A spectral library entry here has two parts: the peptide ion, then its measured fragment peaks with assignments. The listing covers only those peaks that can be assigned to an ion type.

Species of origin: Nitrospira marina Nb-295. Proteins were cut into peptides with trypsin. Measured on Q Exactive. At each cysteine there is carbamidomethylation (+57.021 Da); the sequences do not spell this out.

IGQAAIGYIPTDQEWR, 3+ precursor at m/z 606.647
159.092	4	Imm-W
171.113	11	b2
175.119	15	y1
199.107	4	internal PT
257.124	7	internal GQA
299.173	6	b3
313.187	4	internal AAIG
314.134	5	internal PTD
328.162	6	internal GQAA
334.175	7	internal IGY
361.197	19	y2
424.219	5	b5-NH3
441.246	9	b5
466.217	15	y7(2+)
571.233	4	internal PTDQE
611.349	10	b7
618.298	23	y4
733.325	16	y5
756.405	4	b8-H2O
774.412	10	b8
834.372	27	y6
913.414	14	y7-H2O
931.426	100	y7
Certainty: very strong

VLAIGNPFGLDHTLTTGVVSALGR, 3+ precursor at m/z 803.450
175.118	6	y1
185.164	58	a2
213.158	82	b2
284.196	56	b3
298.211	100	internal LAI
503.290	7	y5
530.257	7	internal PFGLD
602.364	20	y6
758.447	11	y8
859.500	8	y9
920.989	21	y18(2+)
921.491	46	y18(2+)+i
960.546	21	y10
1006.528	26	y20(2+)
1007.033	36	y20(2+)+i
1073.627	9	y11
1098.578	10	y22(2+)
1174.677	20	y12
1311.727	22	y13
1426.760	20	y14
Certainty: very strong